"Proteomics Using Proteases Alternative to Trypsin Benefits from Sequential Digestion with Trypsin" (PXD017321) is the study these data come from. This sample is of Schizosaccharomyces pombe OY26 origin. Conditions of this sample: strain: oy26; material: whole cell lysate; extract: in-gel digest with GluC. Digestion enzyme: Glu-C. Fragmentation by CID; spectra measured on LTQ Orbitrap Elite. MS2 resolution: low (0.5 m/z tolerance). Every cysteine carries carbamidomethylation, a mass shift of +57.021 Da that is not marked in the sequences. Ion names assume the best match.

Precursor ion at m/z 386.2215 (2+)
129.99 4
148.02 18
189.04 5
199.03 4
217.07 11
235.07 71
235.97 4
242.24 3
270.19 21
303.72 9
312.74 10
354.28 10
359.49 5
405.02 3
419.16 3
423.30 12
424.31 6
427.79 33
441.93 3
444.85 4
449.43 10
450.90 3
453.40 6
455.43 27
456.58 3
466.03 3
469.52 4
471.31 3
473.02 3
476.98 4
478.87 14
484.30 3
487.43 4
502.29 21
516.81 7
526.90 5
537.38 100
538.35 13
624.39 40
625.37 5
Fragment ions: 148.02 = y1 +E, 235.07 = y2 +S, 502.29 = y5 +PGI, 270.19 = b2 +RL, 424.31 = b4 +PG, 537.38 = b5 +I, 624.39 = b6 +S, 312.74 = b6²⁺, 129.99 = y1-H2O, 217.07 = y2-H2O, 484.30 = y5-H2O, 242.24 = a2, 538.35 = b5 13C, 625.37 = b6 13C
Possible peptides:
1) RLPGISE [secure, 99%]
Mods: none
Share of listed intensity explained: 63%
Cleavages seen: 4 of 6
Precursor neutral mass: 770.428 Da